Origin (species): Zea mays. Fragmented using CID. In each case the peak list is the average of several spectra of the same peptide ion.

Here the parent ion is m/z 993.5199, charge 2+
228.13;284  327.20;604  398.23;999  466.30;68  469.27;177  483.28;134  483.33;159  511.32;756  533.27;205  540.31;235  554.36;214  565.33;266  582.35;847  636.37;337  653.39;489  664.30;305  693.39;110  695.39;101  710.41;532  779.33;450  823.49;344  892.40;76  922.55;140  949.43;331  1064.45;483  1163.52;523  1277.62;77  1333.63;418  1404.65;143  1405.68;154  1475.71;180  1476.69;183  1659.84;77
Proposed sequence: NIVAIAAGLVDGLDMGNNTK, 99%
Modified residues: none | Molecular formula: C84H144N24O29S | Monoisotopic mass: 1985.0252 Da | Intensity explained: 92% | Bonds covered: 14 of 19
Annotation:
228.13;284(b2)  327.20;604(b3)  398.23;999(b4)  466.30;68(?)  469.27;177(?)  483.28;134(?)  483.33;159(a5)  511.32;756(b5)  533.27;205(y5)  540.31;235(?)  554.36;214(a6)  565.33;266(b6-17)  582.35;847(b6)  636.37;337(b7-17)  653.39;489(b7)  664.30;305(y6)  693.39;110(b8-17)  695.39;101(?)  710.41;532(b8)  779.33;450(y7)  823.49;344(b9)  892.40;76(y8)  922.55;140(b10)  949.43;331(y9)  1064.45;483(y10)  1163.52;523(y11)  1277.62;77(?)  1333.63;418(y13)  1404.65;143(y14)  1405.68;154(y14+i)  1475.71;180(y15)  1476.69;183(y15+i)  1659.84;77(y17)